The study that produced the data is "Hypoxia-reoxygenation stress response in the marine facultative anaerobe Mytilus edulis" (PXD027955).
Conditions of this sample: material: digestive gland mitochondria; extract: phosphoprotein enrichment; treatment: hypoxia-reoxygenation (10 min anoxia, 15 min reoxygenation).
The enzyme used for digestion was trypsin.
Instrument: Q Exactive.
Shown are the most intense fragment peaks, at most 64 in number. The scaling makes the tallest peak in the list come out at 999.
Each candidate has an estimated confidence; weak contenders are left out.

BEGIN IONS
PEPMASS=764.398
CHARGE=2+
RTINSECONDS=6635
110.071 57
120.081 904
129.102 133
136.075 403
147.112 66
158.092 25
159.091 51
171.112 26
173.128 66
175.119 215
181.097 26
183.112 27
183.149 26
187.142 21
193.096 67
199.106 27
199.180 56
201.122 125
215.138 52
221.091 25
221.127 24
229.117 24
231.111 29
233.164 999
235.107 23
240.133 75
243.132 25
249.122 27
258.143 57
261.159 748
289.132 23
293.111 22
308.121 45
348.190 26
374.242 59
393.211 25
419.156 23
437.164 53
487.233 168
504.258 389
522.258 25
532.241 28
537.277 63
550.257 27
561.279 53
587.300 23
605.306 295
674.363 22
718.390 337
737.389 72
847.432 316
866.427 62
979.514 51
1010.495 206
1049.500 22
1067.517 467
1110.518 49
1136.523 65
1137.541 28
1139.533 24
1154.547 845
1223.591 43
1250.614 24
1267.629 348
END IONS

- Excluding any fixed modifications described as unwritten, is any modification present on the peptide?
  No, there is none to report.

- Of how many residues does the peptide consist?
  A total of 13 residues.

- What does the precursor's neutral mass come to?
  The m/z less the proton mass (1.00728), all multiplied by 2, is 1526.781 Da.

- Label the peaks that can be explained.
  175.119 y1
504.258 y4
605.306 y5
718.390 y6
847.432 y7
1010.495 y8
1067.517 y9
1154.547 y10
1267.629 y11
261.159 b2
374.242 b3
158.092 y1-NH3
289.132 y2-NH3
487.233 y4-NH3
587.300 y5-H2O
1049.500 y9-H2O
1250.614 y11-NH3
233.164 a2
171.112 int. TP-CO
173.128 int. LS-CO
181.097 int. TP-H2O
183.112 int. LS-H2O
187.142 int. LT-CO
193.096 int. GY-CO
199.106 int. TP
201.122 int. LS
215.138 int. LT
221.091 int. GY
240.133 int. LSG-H2O
243.132 int. EL
258.143 int. LSG
293.111 int. YE
308.121 int. SGY
348.190 int. FLS
437.164 int. SGYE
120.081 imm(F)
136.075 imm(Y)

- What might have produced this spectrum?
  LFLSGYELTPTMR
Match confidence: secure, 99%

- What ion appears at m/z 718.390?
  The ion observed at m/z 718.390 is y6. It represents the last 6 residues (LTPTMR), charge 1+.

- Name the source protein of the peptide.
  VPS26 (MEDL_38990, A0A8S3SWG4), residues 255 to 267 (not unique: other genes encoding it, 1).

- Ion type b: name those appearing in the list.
  b2 and b3.